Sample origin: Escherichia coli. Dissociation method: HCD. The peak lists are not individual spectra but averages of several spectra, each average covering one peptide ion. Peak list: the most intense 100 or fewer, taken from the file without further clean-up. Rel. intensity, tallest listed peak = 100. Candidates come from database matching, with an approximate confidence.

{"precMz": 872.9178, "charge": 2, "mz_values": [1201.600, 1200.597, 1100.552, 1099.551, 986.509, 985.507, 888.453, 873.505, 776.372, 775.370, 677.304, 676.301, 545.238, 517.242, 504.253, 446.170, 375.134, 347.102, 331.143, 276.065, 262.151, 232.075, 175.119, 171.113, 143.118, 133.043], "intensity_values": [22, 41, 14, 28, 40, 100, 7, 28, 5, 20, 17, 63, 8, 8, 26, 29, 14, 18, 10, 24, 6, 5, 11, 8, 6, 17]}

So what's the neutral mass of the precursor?
Computed: 1743.821 Da. Method: (m/z − 1.00728) × 2.

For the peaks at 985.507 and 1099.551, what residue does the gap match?
For a gap of 114.044, the match is asparagine (N), with residue mass 114.043.

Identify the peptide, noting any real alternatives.
VAC[Carbamidomethyl]DVTNPLVGDNGASR
P(correct): 0.99

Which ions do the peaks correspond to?
ion	m/z
immonium C(cam)	133.043
a2	143.118
b2	171.113
y1	175.119
internal-AC[Carbamidomethyl]	232.075
y2	262.151
internal-C[Carbamidomethyl]D	276.065
b3	331.143
internal-AC[Carbamidomethyl]D	347.102
internal-C[Carbamidomethyl]DV	375.134
b4	446.170
y5	504.253
a5	517.242
b5	545.238
y7	676.301
y7 isotope	677.304
y8	775.370
y8 isotope	776.372
y9	888.453
y10	985.507
y10 isotope	986.509
y11	1099.551
y11 isotope	1100.552
y12	1200.597
y12 isotope	1201.600